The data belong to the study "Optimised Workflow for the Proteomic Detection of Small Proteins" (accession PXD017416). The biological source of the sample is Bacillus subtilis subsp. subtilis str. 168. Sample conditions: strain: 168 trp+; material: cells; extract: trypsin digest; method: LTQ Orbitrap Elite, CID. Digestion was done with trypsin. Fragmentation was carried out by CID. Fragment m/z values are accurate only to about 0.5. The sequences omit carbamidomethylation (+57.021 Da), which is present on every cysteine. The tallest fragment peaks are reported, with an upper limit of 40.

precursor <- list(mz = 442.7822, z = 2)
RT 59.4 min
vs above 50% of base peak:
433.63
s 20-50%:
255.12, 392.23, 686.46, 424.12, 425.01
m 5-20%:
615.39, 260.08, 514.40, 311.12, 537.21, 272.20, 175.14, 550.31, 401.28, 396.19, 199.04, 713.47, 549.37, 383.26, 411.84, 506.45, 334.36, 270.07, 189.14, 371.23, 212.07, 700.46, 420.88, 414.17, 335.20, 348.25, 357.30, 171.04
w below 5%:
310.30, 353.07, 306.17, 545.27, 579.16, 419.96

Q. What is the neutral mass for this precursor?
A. Multiplying (m/z − 1.00728) by 2 gives a neutral mass of 883.550 Da.

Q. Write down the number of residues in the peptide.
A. 8 residues in total.

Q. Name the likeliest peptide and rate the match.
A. TPATILLR
Estimated probability: 99%

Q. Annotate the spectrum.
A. 175.14: y1, 401.28: y3, 514.40: y4, 615.39: y5, 686.46: y6, 392.23: y7^2, 199.04: b2, 270.07: b3, 371.23: b4, 383.26: y3-H2O, 171.04: a2, 433.63: precursor-H2O^2

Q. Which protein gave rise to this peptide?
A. Putative sigma L-dependent transcriptional regulator YqiR (yqiR, P54529), residues 388 to 395.

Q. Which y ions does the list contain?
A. y1, y3, y4, y5, y6 and y7.

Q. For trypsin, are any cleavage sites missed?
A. No missed cleavages.

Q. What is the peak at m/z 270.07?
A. For m/z 270.07, the assignment is b3: the first 3 residues (TPA), charge 1+.